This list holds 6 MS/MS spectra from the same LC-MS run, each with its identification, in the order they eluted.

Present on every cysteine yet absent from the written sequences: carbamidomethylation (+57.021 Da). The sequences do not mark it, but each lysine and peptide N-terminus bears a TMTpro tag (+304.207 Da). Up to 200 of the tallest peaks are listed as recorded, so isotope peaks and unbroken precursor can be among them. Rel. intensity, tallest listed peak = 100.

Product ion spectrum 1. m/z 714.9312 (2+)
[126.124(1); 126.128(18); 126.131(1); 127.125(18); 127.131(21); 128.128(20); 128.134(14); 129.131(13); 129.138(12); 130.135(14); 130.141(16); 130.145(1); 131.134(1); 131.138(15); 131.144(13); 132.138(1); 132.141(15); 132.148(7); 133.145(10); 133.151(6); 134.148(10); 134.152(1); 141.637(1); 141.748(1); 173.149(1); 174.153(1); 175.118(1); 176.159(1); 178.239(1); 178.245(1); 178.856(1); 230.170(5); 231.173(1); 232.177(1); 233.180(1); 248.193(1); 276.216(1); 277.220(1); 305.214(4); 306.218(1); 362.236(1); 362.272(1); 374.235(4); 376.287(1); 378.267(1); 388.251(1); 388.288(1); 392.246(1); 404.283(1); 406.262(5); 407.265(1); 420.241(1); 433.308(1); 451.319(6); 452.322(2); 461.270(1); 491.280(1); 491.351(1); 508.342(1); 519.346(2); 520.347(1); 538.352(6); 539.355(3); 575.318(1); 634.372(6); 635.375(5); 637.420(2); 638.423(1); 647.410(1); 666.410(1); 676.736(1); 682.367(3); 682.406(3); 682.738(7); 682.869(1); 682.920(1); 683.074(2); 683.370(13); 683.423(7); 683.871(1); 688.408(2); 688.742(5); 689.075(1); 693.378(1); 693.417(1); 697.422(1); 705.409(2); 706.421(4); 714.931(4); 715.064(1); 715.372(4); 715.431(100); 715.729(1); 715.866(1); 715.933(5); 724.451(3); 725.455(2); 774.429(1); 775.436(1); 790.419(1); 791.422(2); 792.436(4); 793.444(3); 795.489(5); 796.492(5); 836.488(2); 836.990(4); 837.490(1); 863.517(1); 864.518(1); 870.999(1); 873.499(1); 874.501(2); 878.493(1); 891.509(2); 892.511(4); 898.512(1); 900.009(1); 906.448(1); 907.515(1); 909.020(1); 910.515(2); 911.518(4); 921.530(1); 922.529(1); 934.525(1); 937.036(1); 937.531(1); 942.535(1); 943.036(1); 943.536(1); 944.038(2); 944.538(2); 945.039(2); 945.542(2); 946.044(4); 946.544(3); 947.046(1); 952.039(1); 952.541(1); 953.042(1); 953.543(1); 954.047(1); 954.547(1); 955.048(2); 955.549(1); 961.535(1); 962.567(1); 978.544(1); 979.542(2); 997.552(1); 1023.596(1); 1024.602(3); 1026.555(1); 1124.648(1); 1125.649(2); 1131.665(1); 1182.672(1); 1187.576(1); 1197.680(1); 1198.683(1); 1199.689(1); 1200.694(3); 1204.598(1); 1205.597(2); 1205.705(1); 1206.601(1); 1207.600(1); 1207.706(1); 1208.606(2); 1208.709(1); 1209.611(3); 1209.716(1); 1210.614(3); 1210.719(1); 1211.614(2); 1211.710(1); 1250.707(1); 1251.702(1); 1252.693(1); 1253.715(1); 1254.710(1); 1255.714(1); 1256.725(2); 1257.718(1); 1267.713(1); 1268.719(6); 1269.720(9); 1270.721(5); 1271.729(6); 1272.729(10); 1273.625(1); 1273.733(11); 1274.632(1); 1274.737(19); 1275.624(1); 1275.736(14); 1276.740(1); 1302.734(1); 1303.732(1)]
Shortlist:
- TIDASVSK - 99%
Organism: Homo sapiens
Peaks accounted for: {"126.12": "reporter", "126.13": "reporter", "126.13": "reporter", "127.13": "reporter", "127.13": "reporter", "128.13": "reporter", "128.13": "reporter", "129.13": "reporter", "129.14": "reporter", "130.14": "reporter", "130.14": "reporter", "130.15": "reporter", "131.13": "reporter", "131.14": "reporter", "131.14": "reporter", "132.14": "reporter", "132.14": "reporter", "132.15": "reporter", "133.15": "reporter", "133.15": "reporter", "134.15": "reporter", "134.15": "reporter", "305.21": "whole tag", "306.22": "whole tag isotope", "378.27": "a1", "406.26": "b1", "407.27": "b1 isotope", "433.31": "y1-18", "451.32": "y1", "452.32": "y1 isotope", "491.35": "a2", "519.35": "b2", "520.35": "b2 isotope", "538.35": "y2", "539.36": "y2 isotope", "634.37": "b3", "635.38": "b3 isotope", "637.42": "y3", "638.42": "y3 isotope", "705.41": "b4", "706.42": "prec-17^2+", "714.93": "prec^2+", "724.45": "y4", "725.46": "y4 isotope", "774.43": "b5-18", "775.44": "b5-18 isotope", "792.44": "b5", "793.44": "b5 isotope", "795.49": "y5", "796.49": "y5 isotope", "863.52": "a6", "873.50": "b6-18", "891.51": "b6", "892.51": "y6-18", "910.52": "y6", "978.54": "b7", "1023.60": "y7"}

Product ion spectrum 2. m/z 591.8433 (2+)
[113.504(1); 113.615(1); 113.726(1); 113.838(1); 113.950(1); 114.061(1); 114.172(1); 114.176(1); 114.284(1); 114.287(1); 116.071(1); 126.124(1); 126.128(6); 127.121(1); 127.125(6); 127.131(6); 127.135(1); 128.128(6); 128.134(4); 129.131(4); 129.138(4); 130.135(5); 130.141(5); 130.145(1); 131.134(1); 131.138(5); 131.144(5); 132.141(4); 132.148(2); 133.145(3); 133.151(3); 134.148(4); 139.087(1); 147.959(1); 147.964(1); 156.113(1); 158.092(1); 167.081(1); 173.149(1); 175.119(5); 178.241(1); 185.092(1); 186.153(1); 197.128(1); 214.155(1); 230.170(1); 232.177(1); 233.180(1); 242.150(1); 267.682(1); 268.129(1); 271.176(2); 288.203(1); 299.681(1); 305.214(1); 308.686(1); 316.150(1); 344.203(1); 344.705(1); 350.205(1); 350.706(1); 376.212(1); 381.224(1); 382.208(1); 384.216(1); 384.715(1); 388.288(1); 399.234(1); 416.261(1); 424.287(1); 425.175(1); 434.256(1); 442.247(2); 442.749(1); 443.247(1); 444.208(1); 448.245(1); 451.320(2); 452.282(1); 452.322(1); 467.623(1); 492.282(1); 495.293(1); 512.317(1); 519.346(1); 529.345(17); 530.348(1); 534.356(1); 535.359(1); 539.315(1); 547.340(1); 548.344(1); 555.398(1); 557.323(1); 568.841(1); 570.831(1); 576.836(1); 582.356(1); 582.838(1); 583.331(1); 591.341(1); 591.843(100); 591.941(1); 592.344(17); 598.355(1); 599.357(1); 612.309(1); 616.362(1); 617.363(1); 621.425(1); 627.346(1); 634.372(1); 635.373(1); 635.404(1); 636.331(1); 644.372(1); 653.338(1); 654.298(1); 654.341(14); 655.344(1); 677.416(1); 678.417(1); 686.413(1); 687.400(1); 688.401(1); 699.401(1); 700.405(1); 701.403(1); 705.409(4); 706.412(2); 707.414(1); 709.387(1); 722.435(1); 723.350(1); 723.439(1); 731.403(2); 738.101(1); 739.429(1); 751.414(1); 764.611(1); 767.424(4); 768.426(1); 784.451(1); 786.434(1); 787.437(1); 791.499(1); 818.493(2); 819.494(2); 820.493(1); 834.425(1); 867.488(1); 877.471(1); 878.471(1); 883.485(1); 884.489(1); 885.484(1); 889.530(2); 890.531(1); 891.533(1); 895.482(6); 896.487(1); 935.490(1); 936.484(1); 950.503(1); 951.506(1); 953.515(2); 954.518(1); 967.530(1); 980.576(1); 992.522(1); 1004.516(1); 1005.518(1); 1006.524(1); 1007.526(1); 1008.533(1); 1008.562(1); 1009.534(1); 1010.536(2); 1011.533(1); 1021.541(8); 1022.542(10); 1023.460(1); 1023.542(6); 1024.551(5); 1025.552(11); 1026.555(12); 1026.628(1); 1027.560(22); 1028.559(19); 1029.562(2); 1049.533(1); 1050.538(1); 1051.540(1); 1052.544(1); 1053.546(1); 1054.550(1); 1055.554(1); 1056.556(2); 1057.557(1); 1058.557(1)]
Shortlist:
- FSDIQIR - 99%
Organism: Homo sapiens
Peaks accounted for: {"126.12": "reporter", "126.13": "reporter", "127.12": "reporter", "127.13": "reporter", "127.13": "reporter", "127.14": "reporter", "128.13": "reporter", "128.13": "reporter", "129.13": "reporter", "129.14": "reporter", "130.14": "reporter", "130.14": "reporter", "130.15": "reporter", "131.13": "reporter", "131.14": "reporter", "131.14": "reporter", "132.14": "reporter", "132.15": "reporter", "133.15": "reporter", "133.15": "reporter", "134.15": "reporter", "158.09": "y1-17", "175.12": "y1", "271.18": "y2-17", "288.20": "y2", "305.21": "whole tag", "316.15": "SDI internal", "399.23": "y3-17", "416.26": "y3", "424.29": "a1", "444.21": "SDIQ internal", "452.28": "b1", "512.32": "y4-17", "529.35": "y4", "530.35": "y4 isotope", "539.32": "b2", "582.84": "prec-18^2+", "583.33": "prec-17^2+", "591.84": "prec^2+", "592.34": "prec^2+ isotope", "627.35": "y5-17", "636.33": "b3-18", "644.37": "y5", "654.34": "b3", "655.34": "b3 isotope", "731.40": "y6", "739.43": "a4", "767.42": "b4", "768.43": "b4 isotope", "867.49": "a5", "877.47": "b5-18", "895.48": "b5", "896.49": "b5 isotope", "980.58": "a6", "1008.56": "b6"}

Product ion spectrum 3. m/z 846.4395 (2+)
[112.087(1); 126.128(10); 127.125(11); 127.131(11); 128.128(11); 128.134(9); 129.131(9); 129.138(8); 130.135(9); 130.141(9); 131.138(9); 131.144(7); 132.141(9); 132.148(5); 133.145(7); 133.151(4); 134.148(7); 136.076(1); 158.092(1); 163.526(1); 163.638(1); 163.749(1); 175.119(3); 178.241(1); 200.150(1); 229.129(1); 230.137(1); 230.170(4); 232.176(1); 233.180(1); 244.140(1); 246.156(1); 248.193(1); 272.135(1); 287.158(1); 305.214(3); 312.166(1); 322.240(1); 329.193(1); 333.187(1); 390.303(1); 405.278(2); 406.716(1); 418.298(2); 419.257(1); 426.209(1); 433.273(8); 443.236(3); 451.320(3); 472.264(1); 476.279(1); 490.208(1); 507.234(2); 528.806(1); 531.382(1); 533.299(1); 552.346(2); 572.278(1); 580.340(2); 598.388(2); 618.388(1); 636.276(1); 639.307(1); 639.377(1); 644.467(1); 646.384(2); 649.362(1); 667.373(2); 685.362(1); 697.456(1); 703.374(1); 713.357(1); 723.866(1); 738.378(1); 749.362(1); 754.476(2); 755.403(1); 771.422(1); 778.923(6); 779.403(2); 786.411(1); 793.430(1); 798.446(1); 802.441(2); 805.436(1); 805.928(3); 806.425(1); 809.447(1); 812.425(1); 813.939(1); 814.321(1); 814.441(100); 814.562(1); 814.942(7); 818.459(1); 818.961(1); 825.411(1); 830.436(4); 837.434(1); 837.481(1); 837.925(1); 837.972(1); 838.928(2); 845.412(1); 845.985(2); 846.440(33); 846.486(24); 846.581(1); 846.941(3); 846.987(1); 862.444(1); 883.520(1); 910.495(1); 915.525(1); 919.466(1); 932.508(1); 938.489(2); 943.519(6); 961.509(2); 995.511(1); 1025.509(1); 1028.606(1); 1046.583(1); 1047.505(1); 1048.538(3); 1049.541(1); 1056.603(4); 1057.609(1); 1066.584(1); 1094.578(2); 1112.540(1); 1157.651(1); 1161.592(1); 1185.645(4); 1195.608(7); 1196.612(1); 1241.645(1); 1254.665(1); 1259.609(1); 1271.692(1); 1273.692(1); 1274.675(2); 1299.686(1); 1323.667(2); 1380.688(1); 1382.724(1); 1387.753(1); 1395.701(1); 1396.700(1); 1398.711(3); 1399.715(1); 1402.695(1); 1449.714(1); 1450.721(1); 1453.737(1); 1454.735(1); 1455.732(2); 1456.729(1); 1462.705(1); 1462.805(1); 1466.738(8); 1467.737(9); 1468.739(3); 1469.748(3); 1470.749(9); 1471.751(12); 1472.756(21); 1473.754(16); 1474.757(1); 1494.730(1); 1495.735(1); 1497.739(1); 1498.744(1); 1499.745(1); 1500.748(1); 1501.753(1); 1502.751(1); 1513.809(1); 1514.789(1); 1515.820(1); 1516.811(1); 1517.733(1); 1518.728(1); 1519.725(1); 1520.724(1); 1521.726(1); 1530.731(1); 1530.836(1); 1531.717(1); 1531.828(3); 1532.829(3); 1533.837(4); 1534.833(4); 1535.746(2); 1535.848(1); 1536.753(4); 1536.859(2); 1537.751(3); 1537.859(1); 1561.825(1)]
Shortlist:
- QFSYLIENM(+15.99)AR - 90%
Organism: Homo sapiens
Peaks accounted for: {"112.09": "imm(R-17)", "126.13": "reporter", "127.13": "reporter", "127.13": "reporter", "128.13": "reporter", "128.13": "reporter", "129.13": "reporter", "129.14": "reporter", "130.14": "reporter", "130.14": "reporter", "131.14": "reporter", "131.14": "reporter", "132.14": "reporter", "132.15": "reporter", "133.15": "reporter", "133.15": "reporter", "134.15": "reporter", "136.08": "imm(Y)", "158.09": "y1-17", "175.12": "y1", "229.13": "y2-17", "246.16": "y2", "305.21": "whole tag", "329.19": "y3-64", "405.28": "a1", "433.27": "b1", "443.24": "y4-64", "490.21": "y4-17", "507.23": "y4", "552.35": "a2", "572.28": "y5-64", "580.34": "b2", "636.28": "y5", "639.38": "a3", "649.36": "b3-18", "667.37": "b3", "685.36": "y6-64", "749.36": "y6", "798.45": "y7-64", "802.44": "a4", "812.43": "b4-18", "814.44": "prec-64^2+", "814.94": "prec-64^2+ isotope", "830.44": "b4", "837.43": "prec-18^2+", "837.93": "prec-17^2+", "846.44": "prec^2+", "846.94": "prec^2+ isotope", "862.44": "y7", "915.53": "a5", "943.52": "b5", "961.51": "y8-64", "1025.51": "y8", "1028.61": "a6", "1048.54": "y9-64", "1049.54": "y9-64 isotope", "1056.60": "b6", "1057.61": "b6 isotope", "1112.54": "y9", "1157.65": "a7", "1185.65": "b7", "1195.61": "y10-64", "1196.61": "y10-64 isotope", "1259.61": "y10", "1271.69": "a8", "1299.69": "b8", "1382.72": "b9-64", "1499.75": "b10-18", "1500.75": "b10-18 isotope", "1501.75": "b10-18 2nd isotope", "1502.75": "b10-18 3rd isotope"}
Probably mixed in: NGGIYEGVFK (2+, m/z 846.48): y1 451.32, b2 476.28, b3 533.30, y2 598.39, b4 646.38, y3 697.46, y4 754.48, b5 809.45, y5 883.52, b6 938.49, b7 995.51, y6 1046.58, b8 1094.58, b9 1241.65

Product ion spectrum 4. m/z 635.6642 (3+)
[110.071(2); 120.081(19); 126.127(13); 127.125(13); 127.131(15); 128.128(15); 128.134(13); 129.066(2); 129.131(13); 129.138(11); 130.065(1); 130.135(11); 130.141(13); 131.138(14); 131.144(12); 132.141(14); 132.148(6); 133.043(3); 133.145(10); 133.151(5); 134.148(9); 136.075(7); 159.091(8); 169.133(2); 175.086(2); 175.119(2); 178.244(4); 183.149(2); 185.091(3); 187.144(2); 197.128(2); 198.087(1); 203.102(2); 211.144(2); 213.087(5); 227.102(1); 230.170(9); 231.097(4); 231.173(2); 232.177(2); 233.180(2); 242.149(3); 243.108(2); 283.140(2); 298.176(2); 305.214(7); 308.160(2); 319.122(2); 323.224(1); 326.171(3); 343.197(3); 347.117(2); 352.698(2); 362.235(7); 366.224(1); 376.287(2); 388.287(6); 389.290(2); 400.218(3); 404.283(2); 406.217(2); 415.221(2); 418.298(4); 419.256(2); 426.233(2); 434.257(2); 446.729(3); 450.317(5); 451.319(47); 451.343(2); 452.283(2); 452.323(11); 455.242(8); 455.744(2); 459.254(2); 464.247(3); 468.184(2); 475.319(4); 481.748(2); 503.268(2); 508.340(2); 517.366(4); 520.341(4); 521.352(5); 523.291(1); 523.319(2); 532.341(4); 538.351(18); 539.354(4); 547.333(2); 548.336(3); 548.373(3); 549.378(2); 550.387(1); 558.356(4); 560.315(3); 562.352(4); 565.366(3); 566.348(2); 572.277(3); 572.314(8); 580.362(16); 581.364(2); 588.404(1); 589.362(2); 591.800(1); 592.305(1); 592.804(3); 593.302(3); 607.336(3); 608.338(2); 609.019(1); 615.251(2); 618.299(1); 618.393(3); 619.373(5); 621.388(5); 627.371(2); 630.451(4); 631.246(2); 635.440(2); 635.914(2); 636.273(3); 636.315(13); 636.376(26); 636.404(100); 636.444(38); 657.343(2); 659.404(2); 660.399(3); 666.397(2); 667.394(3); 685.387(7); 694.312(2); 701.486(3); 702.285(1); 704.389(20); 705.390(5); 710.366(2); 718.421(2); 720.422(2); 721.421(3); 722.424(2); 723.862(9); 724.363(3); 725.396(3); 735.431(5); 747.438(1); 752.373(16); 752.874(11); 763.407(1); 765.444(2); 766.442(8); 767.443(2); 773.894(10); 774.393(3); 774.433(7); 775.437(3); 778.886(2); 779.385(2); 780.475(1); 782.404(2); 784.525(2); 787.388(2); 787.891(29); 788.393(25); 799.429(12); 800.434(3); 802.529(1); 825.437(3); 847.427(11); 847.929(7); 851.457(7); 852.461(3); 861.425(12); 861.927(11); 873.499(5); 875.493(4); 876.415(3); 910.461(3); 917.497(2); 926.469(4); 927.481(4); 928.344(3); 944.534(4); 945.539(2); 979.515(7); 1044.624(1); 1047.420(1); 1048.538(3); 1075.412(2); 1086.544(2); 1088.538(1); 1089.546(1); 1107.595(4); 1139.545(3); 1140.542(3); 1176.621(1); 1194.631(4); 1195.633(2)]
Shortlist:
- GLNDFQCWEK - 99%
Organism: Homo sapiens
Peaks accounted for: {"120.08": "imm(F)", "126.13": "reporter", "127.13": "reporter", "127.13": "reporter", "128.13": "reporter", "128.13": "reporter", "129.13": "reporter", "129.14": "reporter", "130.14": "reporter", "130.14": "reporter", "131.14": "reporter", "131.14": "reporter", "132.14": "reporter", "132.15": "reporter", "133.04": "imm(C(cam))", "133.15": "reporter", "133.15": "reporter", "134.15": "reporter", "159.09": "imm(W)", "305.21": "whole tag", "362.24": "b1", "451.32": "y1", "452.32": "y1 isotope", "475.32": "b2", "562.35": "y2-18", "580.36": "y2", "581.36": "y2 isotope", "589.36": "b3", "704.39": "b4", "705.39": "b4 isotope", "766.44": "y3", "767.44": "y3 isotope", "851.46": "b5", "852.46": "b5 isotope", "926.47": "y4", "979.52": "b6", "1139.55": "b7", "1140.54": "b7 isotope"}

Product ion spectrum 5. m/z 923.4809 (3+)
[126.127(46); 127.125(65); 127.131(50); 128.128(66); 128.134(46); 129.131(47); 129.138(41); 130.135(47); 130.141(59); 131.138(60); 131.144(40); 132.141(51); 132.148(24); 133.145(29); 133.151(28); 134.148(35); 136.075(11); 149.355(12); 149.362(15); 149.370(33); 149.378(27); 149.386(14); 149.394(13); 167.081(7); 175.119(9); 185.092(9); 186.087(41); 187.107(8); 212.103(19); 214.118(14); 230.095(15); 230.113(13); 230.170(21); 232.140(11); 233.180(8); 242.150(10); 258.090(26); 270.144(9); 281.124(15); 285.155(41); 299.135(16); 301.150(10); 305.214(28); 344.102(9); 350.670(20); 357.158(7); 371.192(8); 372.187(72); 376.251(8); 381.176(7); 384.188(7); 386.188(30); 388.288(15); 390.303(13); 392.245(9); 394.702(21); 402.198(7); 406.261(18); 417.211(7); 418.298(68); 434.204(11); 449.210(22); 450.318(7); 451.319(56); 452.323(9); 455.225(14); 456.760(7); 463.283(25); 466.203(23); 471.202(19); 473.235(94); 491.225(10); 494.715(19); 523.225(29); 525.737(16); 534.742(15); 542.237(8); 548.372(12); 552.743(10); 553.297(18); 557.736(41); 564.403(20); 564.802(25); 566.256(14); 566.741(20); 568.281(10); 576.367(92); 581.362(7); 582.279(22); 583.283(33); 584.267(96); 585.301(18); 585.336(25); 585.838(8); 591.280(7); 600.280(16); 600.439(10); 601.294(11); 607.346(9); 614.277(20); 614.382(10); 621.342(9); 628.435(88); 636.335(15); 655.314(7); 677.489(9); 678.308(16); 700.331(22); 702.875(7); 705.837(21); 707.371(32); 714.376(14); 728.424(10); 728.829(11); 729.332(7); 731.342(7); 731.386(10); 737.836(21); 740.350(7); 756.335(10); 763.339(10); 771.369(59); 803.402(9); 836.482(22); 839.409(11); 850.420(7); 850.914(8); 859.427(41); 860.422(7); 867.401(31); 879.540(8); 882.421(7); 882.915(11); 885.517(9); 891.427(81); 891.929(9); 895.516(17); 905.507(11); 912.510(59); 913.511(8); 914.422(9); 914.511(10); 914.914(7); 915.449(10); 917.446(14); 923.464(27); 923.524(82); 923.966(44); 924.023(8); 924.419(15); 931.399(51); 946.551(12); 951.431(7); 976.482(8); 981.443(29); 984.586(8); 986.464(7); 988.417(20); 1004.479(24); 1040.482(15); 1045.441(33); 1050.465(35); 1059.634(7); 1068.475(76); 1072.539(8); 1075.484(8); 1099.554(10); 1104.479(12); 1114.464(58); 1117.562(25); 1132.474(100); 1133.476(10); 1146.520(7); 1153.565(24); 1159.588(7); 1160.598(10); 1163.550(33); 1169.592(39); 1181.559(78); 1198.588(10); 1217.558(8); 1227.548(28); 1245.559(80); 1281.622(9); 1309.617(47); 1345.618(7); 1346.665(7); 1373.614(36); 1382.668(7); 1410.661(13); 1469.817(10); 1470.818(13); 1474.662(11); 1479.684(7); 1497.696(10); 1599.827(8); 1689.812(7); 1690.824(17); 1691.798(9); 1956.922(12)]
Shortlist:
- IPIPCVNAVDSEPCPSNYK - 90%
Organism: Homo sapiens
Peaks accounted for: {"126.13": "reporter", "127.13": "reporter", "127.13": "reporter", "128.13": "reporter", "128.13": "reporter", "129.13": "reporter", "129.14": "reporter", "130.14": "reporter", "130.14": "reporter", "131.14": "reporter", "131.14": "reporter", "132.14": "reporter", "132.15": "reporter", "133.15": "reporter", "133.15": "reporter", "134.15": "reporter", "136.08": "imm(Y)", "305.21": "whole tag", "390.30": "a1", "418.30": "b1", "451.32": "y1", "452.32": "y1 isotope", "456.76": "y5^2+", "585.30": "y7^2+", "600.44": "a3", "614.38": "y2", "628.44": "b3", "728.42": "y3", "885.52": "b5", "912.51": "y5", "913.51": "y5 isotope", "984.59": "b6", "1072.54": "y6", "1169.59": "y7", "1599.83": "b12"}

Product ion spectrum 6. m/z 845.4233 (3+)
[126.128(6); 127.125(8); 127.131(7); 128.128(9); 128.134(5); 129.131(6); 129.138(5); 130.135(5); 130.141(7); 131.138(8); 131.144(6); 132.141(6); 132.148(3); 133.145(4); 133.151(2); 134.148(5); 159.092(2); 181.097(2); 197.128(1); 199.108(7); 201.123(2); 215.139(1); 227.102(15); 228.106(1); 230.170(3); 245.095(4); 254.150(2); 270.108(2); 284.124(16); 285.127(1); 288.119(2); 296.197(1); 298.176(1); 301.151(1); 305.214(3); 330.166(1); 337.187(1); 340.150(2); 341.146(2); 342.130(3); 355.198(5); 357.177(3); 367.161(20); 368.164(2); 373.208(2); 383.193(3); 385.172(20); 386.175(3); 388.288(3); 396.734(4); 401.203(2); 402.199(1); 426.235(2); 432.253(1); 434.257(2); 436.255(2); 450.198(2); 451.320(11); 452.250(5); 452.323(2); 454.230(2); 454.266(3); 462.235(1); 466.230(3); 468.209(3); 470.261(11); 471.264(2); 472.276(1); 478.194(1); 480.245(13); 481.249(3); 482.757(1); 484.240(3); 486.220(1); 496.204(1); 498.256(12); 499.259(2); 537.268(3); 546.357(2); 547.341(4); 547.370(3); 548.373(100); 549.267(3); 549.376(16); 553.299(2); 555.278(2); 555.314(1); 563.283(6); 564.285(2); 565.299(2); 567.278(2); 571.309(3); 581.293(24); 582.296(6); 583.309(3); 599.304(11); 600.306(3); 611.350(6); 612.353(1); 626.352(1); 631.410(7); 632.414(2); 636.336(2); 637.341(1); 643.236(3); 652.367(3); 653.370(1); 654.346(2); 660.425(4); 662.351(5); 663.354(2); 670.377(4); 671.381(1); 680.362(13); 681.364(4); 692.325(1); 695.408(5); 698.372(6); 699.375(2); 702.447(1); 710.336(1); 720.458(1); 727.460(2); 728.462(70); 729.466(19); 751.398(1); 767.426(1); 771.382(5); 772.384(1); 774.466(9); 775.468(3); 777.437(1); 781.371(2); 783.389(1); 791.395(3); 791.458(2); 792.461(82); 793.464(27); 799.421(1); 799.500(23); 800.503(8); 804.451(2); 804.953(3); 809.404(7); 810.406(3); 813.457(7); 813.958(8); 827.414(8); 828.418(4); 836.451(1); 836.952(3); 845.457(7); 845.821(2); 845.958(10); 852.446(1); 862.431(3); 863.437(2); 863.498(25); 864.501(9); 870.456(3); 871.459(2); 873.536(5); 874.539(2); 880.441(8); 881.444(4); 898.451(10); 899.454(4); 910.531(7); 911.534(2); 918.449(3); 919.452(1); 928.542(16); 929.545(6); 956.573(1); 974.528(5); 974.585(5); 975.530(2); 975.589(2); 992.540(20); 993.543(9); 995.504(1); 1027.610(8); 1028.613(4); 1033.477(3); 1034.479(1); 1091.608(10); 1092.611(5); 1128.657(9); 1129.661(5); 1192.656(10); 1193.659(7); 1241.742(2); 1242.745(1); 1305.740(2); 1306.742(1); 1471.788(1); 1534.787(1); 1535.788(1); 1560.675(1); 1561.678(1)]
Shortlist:
- ELLNVTPEDWDFCCK - 90%
Organism: Homo sapiens
Peaks accounted for: {"126.13": "reporter", "127.13": "reporter", "127.13": "reporter", "128.13": "reporter", "128.13": "reporter", "129.13": "reporter", "129.14": "reporter", "130.14": "reporter", "130.14": "reporter", "131.14": "reporter", "131.14": "reporter", "132.14": "reporter", "132.15": "reporter", "133.15": "reporter", "133.15": "reporter", "134.15": "reporter", "159.09": "imm(W)", "305.21": "whole tag", "434.26": "b1", "451.32": "y1", "452.32": "y1 isotope", "547.34": "b2", "611.35": "y2", "612.35": "y2 isotope", "660.43": "b3", "771.38": "y3", "772.38": "y3 isotope", "774.47": "b4", "775.47": "b4 isotope", "873.54": "b5", "874.54": "b5 isotope", "918.45": "y4", "919.45": "y4 isotope", "956.57": "b6-18", "974.59": "b6", "975.59": "b6 isotope", "1033.48": "y5", "1034.48": "y5 isotope", "1560.68": "y9", "1561.68": "y9 isotope"}

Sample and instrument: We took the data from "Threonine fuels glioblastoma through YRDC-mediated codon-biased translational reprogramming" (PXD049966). The sample under study is from Homo sapiens. The study asks how threonine and the tRNA t6A-modifying enzyme YRDC support elevated translation in glioblastoma stem cells. Proteomes of patient-derived glioblastoma stem cells grown in control or threonine-altered medium were compared using multiplexed TMTpro labelling. The sample was digested using trypsin. Precursors were fragmented using HCD; instrument: Orbitrap Fusion Lumos.